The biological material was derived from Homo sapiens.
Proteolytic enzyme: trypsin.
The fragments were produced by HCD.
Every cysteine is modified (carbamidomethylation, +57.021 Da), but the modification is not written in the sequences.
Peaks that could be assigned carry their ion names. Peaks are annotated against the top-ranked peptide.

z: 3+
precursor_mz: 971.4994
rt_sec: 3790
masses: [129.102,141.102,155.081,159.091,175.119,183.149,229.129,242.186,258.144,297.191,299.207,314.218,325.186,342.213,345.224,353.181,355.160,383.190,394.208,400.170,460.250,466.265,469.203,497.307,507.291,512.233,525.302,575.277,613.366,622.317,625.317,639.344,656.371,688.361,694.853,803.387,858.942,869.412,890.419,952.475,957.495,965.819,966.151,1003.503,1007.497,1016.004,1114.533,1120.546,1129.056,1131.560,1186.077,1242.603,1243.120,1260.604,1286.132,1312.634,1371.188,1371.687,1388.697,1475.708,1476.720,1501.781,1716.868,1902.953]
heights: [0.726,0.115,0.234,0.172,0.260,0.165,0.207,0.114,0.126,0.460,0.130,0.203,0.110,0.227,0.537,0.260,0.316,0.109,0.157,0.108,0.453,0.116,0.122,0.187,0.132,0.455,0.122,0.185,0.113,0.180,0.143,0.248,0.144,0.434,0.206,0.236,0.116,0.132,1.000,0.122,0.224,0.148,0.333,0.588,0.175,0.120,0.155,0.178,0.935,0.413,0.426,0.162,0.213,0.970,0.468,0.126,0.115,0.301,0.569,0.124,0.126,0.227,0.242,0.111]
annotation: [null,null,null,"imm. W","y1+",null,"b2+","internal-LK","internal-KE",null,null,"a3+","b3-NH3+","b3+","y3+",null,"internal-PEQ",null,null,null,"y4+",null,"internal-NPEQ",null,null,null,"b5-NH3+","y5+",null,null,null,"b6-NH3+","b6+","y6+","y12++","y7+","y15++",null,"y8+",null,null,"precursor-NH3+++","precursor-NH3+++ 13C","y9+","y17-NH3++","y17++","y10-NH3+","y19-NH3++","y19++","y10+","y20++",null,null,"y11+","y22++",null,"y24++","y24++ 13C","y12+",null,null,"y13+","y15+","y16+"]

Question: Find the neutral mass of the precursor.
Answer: In daltons, 2911.476, from (m/z − 1.00728) × 3.

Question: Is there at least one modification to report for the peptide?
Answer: Yes: carbamylation on the N-terminus.

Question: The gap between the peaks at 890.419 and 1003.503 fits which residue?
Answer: A gap of 113.084 fits leucine or isoleucine (L/I), residue mass 113.084.

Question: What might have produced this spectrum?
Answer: [Carbamyl]-KGISLNPEQWSQLKEQISDIDDAVR
Match confidence: near certain, 99%
Not ruled out: -